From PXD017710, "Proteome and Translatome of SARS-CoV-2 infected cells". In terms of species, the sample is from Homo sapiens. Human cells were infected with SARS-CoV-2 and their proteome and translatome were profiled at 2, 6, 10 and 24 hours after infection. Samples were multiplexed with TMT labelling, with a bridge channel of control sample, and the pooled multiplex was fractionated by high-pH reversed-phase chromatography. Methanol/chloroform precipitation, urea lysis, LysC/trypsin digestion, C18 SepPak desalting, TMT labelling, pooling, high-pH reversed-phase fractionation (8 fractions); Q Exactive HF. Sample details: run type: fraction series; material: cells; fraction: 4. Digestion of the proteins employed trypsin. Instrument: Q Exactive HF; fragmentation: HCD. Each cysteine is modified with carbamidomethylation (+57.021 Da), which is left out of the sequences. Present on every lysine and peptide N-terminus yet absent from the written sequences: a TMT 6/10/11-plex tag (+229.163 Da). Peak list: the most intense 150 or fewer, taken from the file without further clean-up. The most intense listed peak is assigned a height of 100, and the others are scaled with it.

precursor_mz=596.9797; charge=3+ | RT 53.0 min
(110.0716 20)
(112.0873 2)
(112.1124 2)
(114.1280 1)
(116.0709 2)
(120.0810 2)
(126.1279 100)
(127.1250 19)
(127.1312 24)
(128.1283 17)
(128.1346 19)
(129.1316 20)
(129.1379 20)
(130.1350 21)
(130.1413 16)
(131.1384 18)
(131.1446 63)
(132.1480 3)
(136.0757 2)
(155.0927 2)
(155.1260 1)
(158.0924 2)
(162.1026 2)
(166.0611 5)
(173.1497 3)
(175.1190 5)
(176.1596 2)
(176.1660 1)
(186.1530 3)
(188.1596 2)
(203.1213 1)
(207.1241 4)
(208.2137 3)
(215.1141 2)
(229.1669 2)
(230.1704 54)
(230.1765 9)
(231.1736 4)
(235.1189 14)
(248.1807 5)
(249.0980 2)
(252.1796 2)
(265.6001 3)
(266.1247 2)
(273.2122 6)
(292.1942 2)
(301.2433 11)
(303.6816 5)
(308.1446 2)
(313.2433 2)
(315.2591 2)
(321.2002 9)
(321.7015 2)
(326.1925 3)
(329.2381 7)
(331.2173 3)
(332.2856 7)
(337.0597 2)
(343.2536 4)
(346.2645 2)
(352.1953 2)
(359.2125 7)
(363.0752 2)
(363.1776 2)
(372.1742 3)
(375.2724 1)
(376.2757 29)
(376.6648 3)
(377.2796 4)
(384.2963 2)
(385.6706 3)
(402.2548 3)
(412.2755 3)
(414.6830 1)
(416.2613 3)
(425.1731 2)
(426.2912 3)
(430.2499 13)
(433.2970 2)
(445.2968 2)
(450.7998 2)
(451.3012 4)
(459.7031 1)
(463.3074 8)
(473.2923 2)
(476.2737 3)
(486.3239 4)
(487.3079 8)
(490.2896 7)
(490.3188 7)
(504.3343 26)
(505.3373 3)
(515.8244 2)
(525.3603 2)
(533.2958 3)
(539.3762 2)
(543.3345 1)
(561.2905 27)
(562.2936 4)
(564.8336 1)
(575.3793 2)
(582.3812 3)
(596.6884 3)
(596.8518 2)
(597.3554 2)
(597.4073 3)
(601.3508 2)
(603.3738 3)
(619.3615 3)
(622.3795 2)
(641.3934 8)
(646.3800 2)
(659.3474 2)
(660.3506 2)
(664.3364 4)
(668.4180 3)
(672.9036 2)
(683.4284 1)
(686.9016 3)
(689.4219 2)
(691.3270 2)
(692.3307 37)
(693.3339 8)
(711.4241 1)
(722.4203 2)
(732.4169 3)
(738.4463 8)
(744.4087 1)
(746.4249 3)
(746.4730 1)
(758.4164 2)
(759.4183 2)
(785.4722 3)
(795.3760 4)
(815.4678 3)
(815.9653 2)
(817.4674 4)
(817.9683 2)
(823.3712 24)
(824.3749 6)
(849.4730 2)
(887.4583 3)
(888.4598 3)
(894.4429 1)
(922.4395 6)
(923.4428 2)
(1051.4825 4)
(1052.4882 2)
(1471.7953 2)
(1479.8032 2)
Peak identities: 376.2757 y1 +K; 504.3343 y2 +Q; 641.3934 y3 +H; 321.2002 y3 2+; 738.4463 y4 +P; 359.2125 b1 +E; 430.2499 b2 +A; 561.2905 b3 +M; 692.3307 b4 +M; 823.3712 b5 +M; 922.4395 b6 +V; 1051.4825 b7 +E; 486.3239 y2-H2O; 487.3079 y2-NH3; 849.4730 y5-H2O; 331.2173 a1; 402.2548 a2; 533.2958 a3; 664.3364 a4; 795.3760 a5; 894.4429 a6; 207.1241 internal PH-CO; 235.1189 internal PH; 266.1247 internal HQ; 363.1776 internal PHQ; 110.0716 Imm-H; 230.1704 whole tag; 126.1279 tag reporter; 127.1250 tag reporter; 127.1312 tag reporter; 128.1283 tag reporter; 128.1346 tag reporter; 129.1316 tag reporter; 129.1379 tag reporter; 130.1350 tag reporter; 130.1413 tag reporter; 131.1384 tag reporter; 131.1446 tag reporter; 132.1480 tag reporter M+1; 231.1736 whole tag M+1; 321.7015 y3 2+ M+1; 377.2796 y1 M+1; 505.3373 y2 M+1; 562.2936 b3 M+1; 693.3339 b4 M+1; 824.3749 b5 M+1; 923.4428 b6 M+1; 1052.4882 b7 M+1
ID: EAMMMVEPHQK
Probability: 99%
Alternative assignments: n/a
Molecular formula: C71[13C]8H131N17[15N]2O21S3
Mass error: +1.9 ppm
Cleavages seen: 10 of 10
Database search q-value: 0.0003
Source protein: Lysine-specific demethylase 3B (KDM3B, Q7LBC6)
Position in protein: 1007-1017
Taxon: Homo sapiens
Observed mass: 1787.917 Da
Order taken from the database: none